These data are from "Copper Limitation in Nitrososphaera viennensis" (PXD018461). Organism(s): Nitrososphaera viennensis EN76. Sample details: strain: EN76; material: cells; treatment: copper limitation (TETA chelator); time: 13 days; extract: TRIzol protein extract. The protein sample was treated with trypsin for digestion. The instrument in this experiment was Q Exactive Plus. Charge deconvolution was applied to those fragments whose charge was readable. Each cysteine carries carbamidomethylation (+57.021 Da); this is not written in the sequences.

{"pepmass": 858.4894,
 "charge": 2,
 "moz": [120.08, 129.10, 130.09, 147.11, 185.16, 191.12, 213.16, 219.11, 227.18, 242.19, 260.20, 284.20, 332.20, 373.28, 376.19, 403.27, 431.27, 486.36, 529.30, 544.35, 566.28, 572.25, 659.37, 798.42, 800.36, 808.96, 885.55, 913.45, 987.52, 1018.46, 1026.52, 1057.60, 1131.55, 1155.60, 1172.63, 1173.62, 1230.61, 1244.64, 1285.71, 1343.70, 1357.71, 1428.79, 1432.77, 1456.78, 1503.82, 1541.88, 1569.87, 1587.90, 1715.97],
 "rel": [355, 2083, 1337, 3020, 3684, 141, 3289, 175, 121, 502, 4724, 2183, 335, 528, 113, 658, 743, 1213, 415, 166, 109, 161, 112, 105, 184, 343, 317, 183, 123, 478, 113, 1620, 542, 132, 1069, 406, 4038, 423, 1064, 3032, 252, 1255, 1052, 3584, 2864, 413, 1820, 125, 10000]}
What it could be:
* VIAFLDGDRAGDLILK [almost certain, 99%]
Molecular formula: C78H130N20O23
Mass error: +1.4 ppm
Matched intensity: 95%
Cleavages seen: 12 of 15
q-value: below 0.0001
From protein: DNA primase DnaG (dnaG, A0A060HGP2)
Position in protein: 195-210
Measured neutral mass: 1714.964 Da
Ion assignments: 120.08 is immonium F, 129.10 is y1-H2O, 130.09 is y1-NH3, 147.11 is y1, 185.16 is a2, 191.12 is int(AF-CO), 213.16 is b2, 219.11 is int(AF), 227.18 is int(LI), 242.19 is y2-H2O, 260.20 is y2, 284.20 is b3, 332.20 is int(IAF), 373.28 is y3, 376.19 is int(FLD), 403.27 is a4, 431.27 is b4, 486.36 is y4, 529.30 is y10++, 544.35 is b5, 659.37 is b6, 808.96 is y15++, 885.55 is y8, 987.52 is b9, 1057.60 is y10, 1155.60 is y11-NH3, 1172.63 is y11, 1230.61 is b12, 1285.71 is y12, 1343.70 is b13, 1428.79 is a14, 1432.77 is y13, 1456.78 is b14, 1503.82 is y14, 1541.88 is a15, 1569.87 is b15, 1715.97 is precursor